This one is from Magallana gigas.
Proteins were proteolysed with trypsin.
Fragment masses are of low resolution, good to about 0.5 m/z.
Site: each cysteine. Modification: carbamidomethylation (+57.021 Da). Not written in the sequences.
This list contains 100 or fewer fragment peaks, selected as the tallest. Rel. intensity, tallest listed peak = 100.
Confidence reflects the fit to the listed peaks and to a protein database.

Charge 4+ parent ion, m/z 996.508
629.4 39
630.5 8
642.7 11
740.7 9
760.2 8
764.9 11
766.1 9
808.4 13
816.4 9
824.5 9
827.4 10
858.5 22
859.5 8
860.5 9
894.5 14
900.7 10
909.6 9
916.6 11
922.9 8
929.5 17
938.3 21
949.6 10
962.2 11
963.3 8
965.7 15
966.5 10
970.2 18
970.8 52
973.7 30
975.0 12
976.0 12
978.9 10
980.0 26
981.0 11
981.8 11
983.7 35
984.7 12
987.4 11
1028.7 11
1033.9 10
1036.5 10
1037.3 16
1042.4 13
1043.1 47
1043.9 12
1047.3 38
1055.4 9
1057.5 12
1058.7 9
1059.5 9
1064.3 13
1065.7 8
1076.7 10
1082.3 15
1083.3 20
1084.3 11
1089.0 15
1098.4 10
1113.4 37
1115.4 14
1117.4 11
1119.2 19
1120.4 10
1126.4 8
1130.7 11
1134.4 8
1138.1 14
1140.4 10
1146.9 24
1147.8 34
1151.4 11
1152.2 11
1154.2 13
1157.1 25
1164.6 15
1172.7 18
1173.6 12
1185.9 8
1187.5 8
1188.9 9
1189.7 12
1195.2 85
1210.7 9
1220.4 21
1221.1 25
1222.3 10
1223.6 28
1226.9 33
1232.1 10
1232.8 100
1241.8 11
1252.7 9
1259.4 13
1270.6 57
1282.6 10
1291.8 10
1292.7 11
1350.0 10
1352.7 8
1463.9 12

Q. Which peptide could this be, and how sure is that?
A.
1. QVAGSMKLELAQYREVAAFAQFGSDLDQATQNLLNR (very high, 99%)

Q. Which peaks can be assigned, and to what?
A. y5+ at 629.4 | y5+ isotope at 630.5 | y7+ at 858.5 | y7+ isotope at 859.5 | y8+ at 929.5 | b18++ at 973.7 | b19++ at 1047.3 | y9+ or b10+ at 1057.5 | y21++ at 1140.4 | b21++ at 1146.9 | y10+ at 1172.7 | y10+ isotope at 1173.6 | b22++ at 1220.4 | b34+++ at 1232.8 | b35+++ at 1270.6 | b25++ at 1350.0 | y26++ or b27++ at 1463.9

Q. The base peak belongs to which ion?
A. Peak m/z 1232.8 -> b34+++: the first 34 residues (QVAGSMKLELAQYREVAAFAQFGSDLDQATQNLL), charge 3+.

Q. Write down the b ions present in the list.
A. b18, b19, b21, b22, b25, b34 and b35.